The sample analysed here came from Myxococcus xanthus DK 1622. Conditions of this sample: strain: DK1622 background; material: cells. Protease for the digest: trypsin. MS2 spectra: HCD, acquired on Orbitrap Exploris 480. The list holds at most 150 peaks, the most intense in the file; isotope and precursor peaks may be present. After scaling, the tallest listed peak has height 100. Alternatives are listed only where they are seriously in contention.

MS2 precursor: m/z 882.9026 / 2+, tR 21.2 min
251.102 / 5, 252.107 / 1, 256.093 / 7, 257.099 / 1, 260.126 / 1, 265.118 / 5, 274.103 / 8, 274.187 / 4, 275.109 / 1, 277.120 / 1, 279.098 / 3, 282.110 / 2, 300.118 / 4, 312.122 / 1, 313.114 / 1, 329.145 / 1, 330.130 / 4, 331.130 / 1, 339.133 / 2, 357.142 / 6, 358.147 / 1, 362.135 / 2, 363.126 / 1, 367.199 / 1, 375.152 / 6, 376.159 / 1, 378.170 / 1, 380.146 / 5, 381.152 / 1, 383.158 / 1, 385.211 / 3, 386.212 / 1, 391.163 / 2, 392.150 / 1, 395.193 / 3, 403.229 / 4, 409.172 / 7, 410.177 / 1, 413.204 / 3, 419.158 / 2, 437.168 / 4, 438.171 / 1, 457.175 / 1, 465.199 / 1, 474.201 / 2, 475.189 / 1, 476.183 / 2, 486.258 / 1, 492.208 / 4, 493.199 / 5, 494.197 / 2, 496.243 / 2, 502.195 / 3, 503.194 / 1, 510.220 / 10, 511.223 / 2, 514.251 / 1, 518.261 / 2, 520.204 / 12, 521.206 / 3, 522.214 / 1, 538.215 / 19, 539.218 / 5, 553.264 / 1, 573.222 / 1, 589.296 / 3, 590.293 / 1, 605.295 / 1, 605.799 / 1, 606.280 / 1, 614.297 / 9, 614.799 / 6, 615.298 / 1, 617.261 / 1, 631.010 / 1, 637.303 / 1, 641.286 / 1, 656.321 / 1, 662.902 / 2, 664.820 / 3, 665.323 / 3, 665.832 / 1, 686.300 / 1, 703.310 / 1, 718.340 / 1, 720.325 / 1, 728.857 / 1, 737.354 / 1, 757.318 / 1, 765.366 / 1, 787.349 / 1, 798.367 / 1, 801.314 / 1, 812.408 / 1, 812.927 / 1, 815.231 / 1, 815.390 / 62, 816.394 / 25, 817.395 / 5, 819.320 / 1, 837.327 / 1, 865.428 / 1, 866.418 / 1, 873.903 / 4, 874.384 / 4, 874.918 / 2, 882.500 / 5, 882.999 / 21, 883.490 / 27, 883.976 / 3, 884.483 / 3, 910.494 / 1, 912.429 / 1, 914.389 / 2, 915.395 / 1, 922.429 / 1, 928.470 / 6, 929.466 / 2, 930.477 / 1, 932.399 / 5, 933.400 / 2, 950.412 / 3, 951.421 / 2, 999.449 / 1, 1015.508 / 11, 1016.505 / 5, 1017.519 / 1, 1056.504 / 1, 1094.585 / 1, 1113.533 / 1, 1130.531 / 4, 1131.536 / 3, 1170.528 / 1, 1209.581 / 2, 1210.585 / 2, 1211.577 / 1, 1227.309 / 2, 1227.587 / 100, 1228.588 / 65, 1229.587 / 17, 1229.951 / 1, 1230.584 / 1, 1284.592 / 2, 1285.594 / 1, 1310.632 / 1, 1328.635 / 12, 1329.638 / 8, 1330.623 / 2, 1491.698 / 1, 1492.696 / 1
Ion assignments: 274.187 [y2 +VR], 403.229 [y3 +E], 518.261 [y4 +D], 589.296 [y5 +A], 718.340 [y6 +E], 815.390 [y7 +P], 928.470 [y8 +I], 1015.508 [y9 +S], 1130.531 [y10 +D], 1227.587 [y11 +P], 614.297 [y11++], 1328.635 [y12 +T], 664.820 [y12++], 1491.698 [y13 +Y], 274.103 [b3 +GTD], 437.168 [b4 +Y], 538.215 [b5 +T], 837.327 [b8 +PDS], 950.412 [b9 +I], 798.367 [y7-NH3], 1209.581 [y11-H2O], 605.295 [y11-H2O++], 1310.632 [y12-H2O], 737.354 [y13-H2O++], 256.093 [b3-H2O], 419.158 [b4-H2O], 520.204 [b5-H2O], 617.261 [b6-H2O], 819.320 [b8-H2O], 932.399 [b9-H2O], 409.172 [a4], 510.220 [a5], 873.903 [precursor-H2O++], 874.384 [precursor-NH3++], 251.102 [internal-DY-CO], 265.118 [internal-YT], 279.098 [internal-DY], 282.110 [internal-PDS-H2O], 300.118 [internal-PDS], 362.135 [internal-TDY-H2O], 380.146 [internal-TDY], 413.204 [internal-PDSI], 252.107 [internal-DY-CO 13C], 257.099 [b3-H2O 13C], 275.109 [b3 13C], 381.152 [internal-TDY 13C], 410.177 [a4 13C], 438.171 [b4 13C], 511.223 [a5 13C], 521.206 [b5-H2O 13C], 522.214 [b5-H2O 13C2], 539.218 [b5 13C], 590.293 [y5 13C], 605.799 [y11-H2O++ 13C], 614.799 [y11++ 13C], 615.298 [y11++ 13C2], 665.323 [y12++ 13C], 816.394 [y7 13C], 817.395 [y7 13C2], 929.466 [y8 13C], 930.477 [y8 13C2], 933.400 [b9-H2O 13C], 951.421 [b9 13C], 1016.505 [y9 13C], 1131.536 [y10 13C], 1210.585 [y11-H2O 13C], 1228.588 [y11 13C], 1229.587 [y11 13C2], 1230.584 [y11 13C3], 1329.638 [y12 13C], 1492.696 [y13 13C]
Peptide candidates:
* GTDYTPDSIPEADEVR | 99%
Modifications: none
Monoisotopic mass: 1763.7850 Da
Mass error: +3.2 ppm
Share of listed intensity explained: 76%
Source protein: D-beta-D-heptose 1-phosphate adenosyltransferase (MXAN_4709, Q1D3A2)
Protein positions: 117-132
Protein's organism: Myxococcus xanthus
Measured neutral mass: 1763.791 Da